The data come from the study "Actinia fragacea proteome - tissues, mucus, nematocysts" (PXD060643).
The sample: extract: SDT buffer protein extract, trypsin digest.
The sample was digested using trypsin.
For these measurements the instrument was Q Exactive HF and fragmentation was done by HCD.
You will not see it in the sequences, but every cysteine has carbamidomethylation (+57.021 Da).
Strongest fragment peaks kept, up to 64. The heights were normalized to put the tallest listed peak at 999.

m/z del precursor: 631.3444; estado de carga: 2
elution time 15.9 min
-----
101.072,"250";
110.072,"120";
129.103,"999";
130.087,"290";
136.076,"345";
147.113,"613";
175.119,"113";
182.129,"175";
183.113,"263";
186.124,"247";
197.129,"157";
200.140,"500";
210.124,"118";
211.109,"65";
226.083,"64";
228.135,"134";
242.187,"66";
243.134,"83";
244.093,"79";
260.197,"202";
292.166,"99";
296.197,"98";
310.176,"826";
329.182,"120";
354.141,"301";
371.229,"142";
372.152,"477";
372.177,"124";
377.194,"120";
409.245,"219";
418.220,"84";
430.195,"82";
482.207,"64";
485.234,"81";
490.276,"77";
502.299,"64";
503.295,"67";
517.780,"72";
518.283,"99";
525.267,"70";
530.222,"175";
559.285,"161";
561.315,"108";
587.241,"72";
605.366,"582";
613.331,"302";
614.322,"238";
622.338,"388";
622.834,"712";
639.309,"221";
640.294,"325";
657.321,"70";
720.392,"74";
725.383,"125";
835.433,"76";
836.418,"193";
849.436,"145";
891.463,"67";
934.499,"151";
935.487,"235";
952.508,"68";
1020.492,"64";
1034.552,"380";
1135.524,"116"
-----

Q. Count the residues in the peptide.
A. 11 residues.

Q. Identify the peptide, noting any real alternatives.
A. QVGKEDPVVYK (99%)

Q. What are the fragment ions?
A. 147.113 is y1, 310.176 is y2, 409.245 is y3, 605.366 is y5, 720.392 is y6, 849.436 is y7, 1034.552 is y9, 517.780 is y9^2+, 228.135 is b2, 657.321 is b6, 952.508 is b9, 129.103 is y1-H2O, 130.087 is y1-NH3, 292.166 is y2-H2O, 210.124 is b2-H2O, 211.109 is b2-NH3, 525.267 is b5-NH3, 639.309 is b6-H2O, 640.294 is b6-NH3, 835.433 is b8-H2O, 836.418 is b8-NH3, 418.220 is b8-H2O^2+, 934.499 is b9-H2O, 935.487 is b9-NH3, 101.072 is a1, 200.140 is a2, 622.338 is precursor-H2O^2+, 622.834 is precursor-NH3^2+, 186.124 is internal GK, 197.129 is internal PV, 296.197 is internal PVV, 430.195 is internal GKED, 136.076 is immonium Y

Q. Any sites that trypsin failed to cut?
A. 1 altogether: after K4.